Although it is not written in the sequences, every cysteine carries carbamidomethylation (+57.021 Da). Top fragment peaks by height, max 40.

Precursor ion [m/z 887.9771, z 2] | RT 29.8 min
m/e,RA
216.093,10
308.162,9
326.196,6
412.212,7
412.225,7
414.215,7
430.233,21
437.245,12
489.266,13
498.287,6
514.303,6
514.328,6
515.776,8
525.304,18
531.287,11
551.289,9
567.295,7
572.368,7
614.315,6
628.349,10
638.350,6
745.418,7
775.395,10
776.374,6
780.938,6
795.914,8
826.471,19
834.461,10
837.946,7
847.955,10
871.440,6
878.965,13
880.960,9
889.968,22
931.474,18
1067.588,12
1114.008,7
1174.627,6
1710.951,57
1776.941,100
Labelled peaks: 514.30 is y4, 628.35 is y5, 775.40 is y6, 931.47 is y8, 515.78 is y9(2+), 430.23 is b4, 745.42 is b7, 1067.59 is y10-64, 412.23 is b4-18, 525.30 is b5-18, 826.47 is b8-18, 878.97 is parent-18(2+)
Leading candidate: SQLTLTTVGVM(+15.99)NPNKR (60%); alternatively SQLTITTVGVM(+15.99)NPNKR (25%)

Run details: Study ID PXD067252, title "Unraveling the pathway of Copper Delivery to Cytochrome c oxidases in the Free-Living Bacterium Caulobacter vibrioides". The sample was taken from Caulobacter vibrioides NA1000. Experimental condition: strain: NA1000; material: whole cells. Proteins were proteolysed with trypsin. Note that the instrument was timsTOF Pro.